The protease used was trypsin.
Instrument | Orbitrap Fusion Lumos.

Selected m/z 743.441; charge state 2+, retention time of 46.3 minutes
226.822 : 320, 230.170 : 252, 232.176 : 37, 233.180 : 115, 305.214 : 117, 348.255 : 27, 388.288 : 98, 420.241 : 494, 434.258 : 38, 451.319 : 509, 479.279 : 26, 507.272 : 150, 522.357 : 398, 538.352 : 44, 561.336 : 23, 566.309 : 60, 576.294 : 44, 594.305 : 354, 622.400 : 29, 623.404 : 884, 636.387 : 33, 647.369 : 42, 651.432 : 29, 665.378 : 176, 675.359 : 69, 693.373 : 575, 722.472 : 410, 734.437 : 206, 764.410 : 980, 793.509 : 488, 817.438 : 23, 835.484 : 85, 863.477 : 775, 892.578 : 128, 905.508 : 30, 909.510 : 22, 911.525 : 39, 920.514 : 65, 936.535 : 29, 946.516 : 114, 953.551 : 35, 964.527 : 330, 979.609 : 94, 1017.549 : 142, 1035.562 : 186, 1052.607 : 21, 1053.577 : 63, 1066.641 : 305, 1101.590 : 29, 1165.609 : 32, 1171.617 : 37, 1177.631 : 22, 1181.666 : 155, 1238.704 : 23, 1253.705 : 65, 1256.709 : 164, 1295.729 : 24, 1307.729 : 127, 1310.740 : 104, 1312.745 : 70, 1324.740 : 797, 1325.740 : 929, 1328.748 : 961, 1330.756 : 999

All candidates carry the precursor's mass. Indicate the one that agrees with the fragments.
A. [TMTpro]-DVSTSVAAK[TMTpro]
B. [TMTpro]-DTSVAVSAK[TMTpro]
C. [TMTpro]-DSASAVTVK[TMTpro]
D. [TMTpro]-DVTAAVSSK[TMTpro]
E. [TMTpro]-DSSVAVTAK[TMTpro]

Option E: [TMTpro]-DSSVAVTAK[TMTpro]. Matched b and y ions by option: 6 for A, 6 for B, 7 for C, 5 for D and 16 for E.

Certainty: high
Ions assigned: 764.410 = b5, 623.404 = y3, 863.477 = b6, 693.373 = b4, 451.319 = y1, 420.241 = b1, 793.509 = y5, 722.472 = y4, 522.357 = y2, 594.305 = b3, 964.527 = b7, 1066.641 = y8, 734.437 = precursor-H2O^2+, 1035.562 = b8, 665.378 = a4, 507.272 = b2, 1017.549 = b8-H2O, 892.578 = y6, 305.214 = cleaved tag, 946.516 = b7-H2O, 979.609 = y7, 835.484 = a6, 675.359 = b4-H2O, 566.309 = a3, 576.294 = b3-H2O, 936.535 = a7, 479.279 = a2